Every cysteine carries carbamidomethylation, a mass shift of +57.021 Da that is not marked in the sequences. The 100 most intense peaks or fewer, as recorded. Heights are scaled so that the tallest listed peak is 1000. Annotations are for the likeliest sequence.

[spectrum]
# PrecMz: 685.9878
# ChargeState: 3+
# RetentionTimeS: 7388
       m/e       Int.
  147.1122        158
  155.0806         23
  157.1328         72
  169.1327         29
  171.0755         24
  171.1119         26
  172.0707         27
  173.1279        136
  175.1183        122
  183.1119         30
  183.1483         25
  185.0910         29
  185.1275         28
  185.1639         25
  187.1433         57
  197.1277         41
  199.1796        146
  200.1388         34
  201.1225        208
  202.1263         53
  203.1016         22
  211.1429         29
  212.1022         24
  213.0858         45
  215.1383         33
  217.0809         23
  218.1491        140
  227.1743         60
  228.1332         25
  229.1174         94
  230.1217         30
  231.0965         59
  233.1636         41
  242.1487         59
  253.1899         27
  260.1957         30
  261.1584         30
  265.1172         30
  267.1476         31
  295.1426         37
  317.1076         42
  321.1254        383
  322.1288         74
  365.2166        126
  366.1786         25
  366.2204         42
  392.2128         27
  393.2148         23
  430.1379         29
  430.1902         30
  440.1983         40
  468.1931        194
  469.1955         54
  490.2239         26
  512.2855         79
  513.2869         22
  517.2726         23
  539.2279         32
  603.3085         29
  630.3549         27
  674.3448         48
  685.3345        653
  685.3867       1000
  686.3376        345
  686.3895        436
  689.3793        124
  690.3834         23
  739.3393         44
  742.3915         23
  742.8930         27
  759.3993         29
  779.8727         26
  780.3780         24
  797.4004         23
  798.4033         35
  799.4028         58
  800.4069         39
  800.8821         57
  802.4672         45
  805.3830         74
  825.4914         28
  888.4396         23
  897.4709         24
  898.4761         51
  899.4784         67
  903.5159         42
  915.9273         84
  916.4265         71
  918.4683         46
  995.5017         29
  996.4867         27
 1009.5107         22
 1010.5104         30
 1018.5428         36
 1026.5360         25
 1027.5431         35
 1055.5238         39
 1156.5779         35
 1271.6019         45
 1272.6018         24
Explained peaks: 147.11 y1, 187.14 y3++, 212.10 b2-H2O, 213.09 b2-NH3, 260.20 y2, 430.14 b4-NH3, 689.38 y6, 690.38 y6 M+1, 802.47 y7, 805.38 y14++, 903.52 y8, 1018.54 y9
Best match: QTCGLCGNFDTISNDLIK
Assignment confidence: 90%
Molecular formula: C85H138N24O31S2
Calculated mass: 2054.9401 Da
Mass error: +0.7 ppm
Backbone bonds with an ion: 8 of 17
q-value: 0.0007
Source protein: VWFD domain-containing protein (A0A671UB16)
Location: 129-146
Observed mass: 2054.942 Da
Probable second peptide in the scan: ILTETEVDTHLMALAERD [z=3] - 227.17 b2, 490.22 y4, 603.31 y5, 674.34 y6, 918.47 y8, 1055.52 y9, 1156.58 y10, 1271.60 y11

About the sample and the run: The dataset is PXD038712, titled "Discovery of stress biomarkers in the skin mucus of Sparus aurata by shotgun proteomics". Biological source: Sparus aurata. Sample details: material: skin mucus; treatment: hypoxia. The digesting enzyme was trypsin. Instrument used: Q Exactive.